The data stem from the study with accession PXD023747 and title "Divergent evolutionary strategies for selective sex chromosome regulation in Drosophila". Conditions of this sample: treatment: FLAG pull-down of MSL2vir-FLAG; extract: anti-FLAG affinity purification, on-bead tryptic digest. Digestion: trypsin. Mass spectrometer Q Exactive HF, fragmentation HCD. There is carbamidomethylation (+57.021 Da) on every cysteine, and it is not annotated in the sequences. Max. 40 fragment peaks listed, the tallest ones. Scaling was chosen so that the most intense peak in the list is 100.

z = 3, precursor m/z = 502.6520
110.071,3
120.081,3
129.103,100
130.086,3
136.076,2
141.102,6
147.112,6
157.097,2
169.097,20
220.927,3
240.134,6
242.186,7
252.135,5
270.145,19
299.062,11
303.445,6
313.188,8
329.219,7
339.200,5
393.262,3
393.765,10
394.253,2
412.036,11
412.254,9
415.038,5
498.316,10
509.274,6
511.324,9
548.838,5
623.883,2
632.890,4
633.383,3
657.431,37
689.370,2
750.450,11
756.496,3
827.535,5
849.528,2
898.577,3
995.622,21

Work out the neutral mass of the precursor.
The neutral mass is 1504.934 Da, from (m/z − 1.00728) × 3.

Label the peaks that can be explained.
147.112 (y1 +K), 657.431 (y6), 329.219 (y6^2+), 756.496 (y7 +V), 827.535 (y8 +A), 898.577 (y9 +A), 995.622 (y10 +P), 498.316 (y10^2+), 548.838 (y11^2+ +T), 632.890 (y13^2+ +PA), 242.186 (b2 +LK), 511.324 (b5 +PAT), 750.450 (b8 +PAA), 849.528 (b9 +V), 129.103 (y1-18), 130.086 (y1-17), 623.883 (y13-18^2+), 240.134 (internal PAA), 252.135 (internal PAT-18), 270.145 (internal PAT), 313.188 (internal PSK), 339.200 (internal PAAV), 412.254 (internal VPSK), 509.274 (internal PATPAA)

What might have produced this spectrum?
LKPATPAAVPSKVVK (prob. 0.99)

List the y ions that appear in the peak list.
y1, y6, y7, y8, y9, y10, y11 and y13.

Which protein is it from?
Large ribosomal subunit protein eL22 (Dvir\GJ14723, B4MER5), residues 161 to 175.